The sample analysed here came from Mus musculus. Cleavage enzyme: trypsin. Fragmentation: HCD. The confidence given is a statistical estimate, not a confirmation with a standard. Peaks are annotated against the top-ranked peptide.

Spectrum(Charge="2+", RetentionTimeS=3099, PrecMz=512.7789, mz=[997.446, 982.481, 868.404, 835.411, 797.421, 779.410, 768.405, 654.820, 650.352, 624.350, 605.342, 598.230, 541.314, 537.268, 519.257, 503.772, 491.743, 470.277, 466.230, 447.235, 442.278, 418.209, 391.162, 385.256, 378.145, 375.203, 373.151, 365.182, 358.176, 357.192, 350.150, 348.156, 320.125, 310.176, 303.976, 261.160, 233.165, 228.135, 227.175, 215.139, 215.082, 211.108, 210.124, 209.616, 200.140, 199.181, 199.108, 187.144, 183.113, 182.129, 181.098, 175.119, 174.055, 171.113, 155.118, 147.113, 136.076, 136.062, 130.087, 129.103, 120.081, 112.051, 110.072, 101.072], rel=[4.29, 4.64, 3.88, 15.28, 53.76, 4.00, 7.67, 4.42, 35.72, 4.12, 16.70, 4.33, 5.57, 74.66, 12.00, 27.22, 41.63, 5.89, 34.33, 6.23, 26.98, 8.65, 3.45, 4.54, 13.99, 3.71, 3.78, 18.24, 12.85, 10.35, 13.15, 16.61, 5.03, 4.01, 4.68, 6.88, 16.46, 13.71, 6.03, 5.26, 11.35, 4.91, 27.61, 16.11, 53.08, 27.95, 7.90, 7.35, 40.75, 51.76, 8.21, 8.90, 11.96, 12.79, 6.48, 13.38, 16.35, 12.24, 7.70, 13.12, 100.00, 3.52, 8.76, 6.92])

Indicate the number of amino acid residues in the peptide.
8 residues in total.

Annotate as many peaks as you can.
120.081 -> F immonium; 537.268 -> y4; 797.421 -> y6; 200.140 -> a2; 650.352 -> y5; 466.230 -> y3; 210.124 -> b2-18; 503.772 -> precursor-18^2; 365.182 -> y2; 348.156 -> y2-17; 233.165 -> internal-FL-28; 228.135 -> b2; 147.113 -> y1; 129.103 -> y1-18; 358.176 -> b3-17; 519.257 -> y4-18; 357.192 -> b3-18; 130.087 -> y1-17; 101.072 -> a1; 261.160 -> internal-FL; 470.277 -> b4-18; 541.314 -> b5-18; 320.125 -> internal-TW[Dioxidation]; 211.108 -> b2-17; 779.410 -> y6-18; 373.151 -> internal-ATW[Dioxidation]-18; 375.203 -> b3; 391.162 -> internal-ATW[Dioxidation]

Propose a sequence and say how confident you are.
QVFLATW[Dioxidation]K
Probability correct: 90%

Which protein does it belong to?
AP-2 complex subunit beta (Ap2b1, Q9DBG3), residues 835 to 842.

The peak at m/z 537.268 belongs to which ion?
mz=537.268; ion=y4; description=the last 4 residues (ATWK), charge 1+